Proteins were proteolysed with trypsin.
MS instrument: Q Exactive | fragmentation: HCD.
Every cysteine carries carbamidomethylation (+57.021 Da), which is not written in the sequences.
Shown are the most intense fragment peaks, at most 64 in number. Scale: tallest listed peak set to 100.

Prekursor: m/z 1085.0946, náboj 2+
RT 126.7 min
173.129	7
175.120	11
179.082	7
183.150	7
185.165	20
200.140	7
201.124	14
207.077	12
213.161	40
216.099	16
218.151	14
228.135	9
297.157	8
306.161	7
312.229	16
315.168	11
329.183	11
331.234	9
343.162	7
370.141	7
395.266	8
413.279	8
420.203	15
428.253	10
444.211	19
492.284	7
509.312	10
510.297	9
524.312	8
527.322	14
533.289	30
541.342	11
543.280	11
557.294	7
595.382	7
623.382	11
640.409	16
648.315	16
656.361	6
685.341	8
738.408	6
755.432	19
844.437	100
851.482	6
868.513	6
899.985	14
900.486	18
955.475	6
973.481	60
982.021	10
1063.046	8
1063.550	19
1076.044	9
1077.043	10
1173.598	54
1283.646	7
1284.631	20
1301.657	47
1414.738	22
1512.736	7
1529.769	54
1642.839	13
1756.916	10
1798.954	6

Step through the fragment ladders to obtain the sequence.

The precursor, m/z 1085.0946 with charge state 2+, has neutral mass 2168.175 Da.

The y-ion series, read from the C-terminus, with a start of 19.018 (water plus a proton):
y1 175.120: +156.102 = R
y2 306.161: +131.041 = M
y3 420.203: +114.042 = N
y4 533.289: +113.086 = L/I
y5 648.315: +115.026 = D
y7 844.437: +196.122 = maybe P + V; order not shown
y8 973.481: +129.044 = E
y10 1173.598: +200.117 = maybe L/I + S, or T + V; order not shown
y11 1301.657: +128.059 = Q
y12 1414.738: +113.081 = L/I
y13 1529.769: +115.031 = D
y14 1642.839: +113.070 = L/I
Step from the final y ion to the whole peptide (MH+): 526.34 = a gap (residues unknown)

From the N-terminus, the b series, with one proton (1.007) as its origin:
b2 213.161: +212.154 = maybe L/I + V; order not shown
b3 312.229: +99.068 = V
b4 413.279: +101.050 = T
b5 527.322: +114.043 = N
b6 640.409: +113.087 = L/I
b7 755.432: +115.023 = D
b8 868.513: +113.081 = L/I

The steps fix [212.154 Da]VTNLDLQ[200.117 Da]E[196.122 Da]DLNMR, where a mass stands for residues that they leave open. L stands for leucine or isoleucine, which have the same mass.

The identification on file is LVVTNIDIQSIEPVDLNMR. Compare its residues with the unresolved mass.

Gap 212.154 -> LV (212.152)
Gap 200.117 -> SI (200.116)
Gap 196.122 -> PV (196.121)
The whole peptide comes to 2168.151 Da, against 2168.175 measured.

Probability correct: 0.99
Peaks accounted for:
| m/z | ion |
|---|---|
| 844.437 | y7 |
| 973.481 | y8 |
| 1529.769 | y13 |
| 1173.598 | y10 |
| 1301.657 | y11 |
| 213.161 | b2 |
| 533.289 | y4 |
| 1414.738 | y12 |
| 1284.631 | y11-NH3 |
| 185.165 | a2 |
| 755.432 | b7 |
| 444.211 | int. TNID |
| 640.409 | b6 |
| 216.099 | int. TN |
| 312.229 | b3 |
| 648.315 | y5 |
| 420.203 | y3 |
| 527.322 | b5 |
| 201.124 | int. VT |
| 1642.839 | y14 |
| 623.382 | b6-NH3 |
| 175.120 | y1 |
| 315.168 | int. VTN |
| 329.183 | int. TNI |
| 428.253 | int. VTNI |
| 509.312 | b5-H2O |
| 228.135 | int. NI |
| 510.297 | b5-NH3 |
| 395.266 | b4-H2O |
| 413.279 | b4 |
| 297.157 | int. VTN-H2O |
| 306.161 | y2 |
| 200.140 | int. NI-CO |
| 343.162 | int. NID |
| 1512.736 | y13-NH3 |
| 173.129 | int. VT-CO |
| 1283.646 | y11-H2O |
| 955.475 | y8-H2O |
| 738.408 | b7-NH3 |
| 868.513 | b8 |
| 851.482 | b8-NH3 |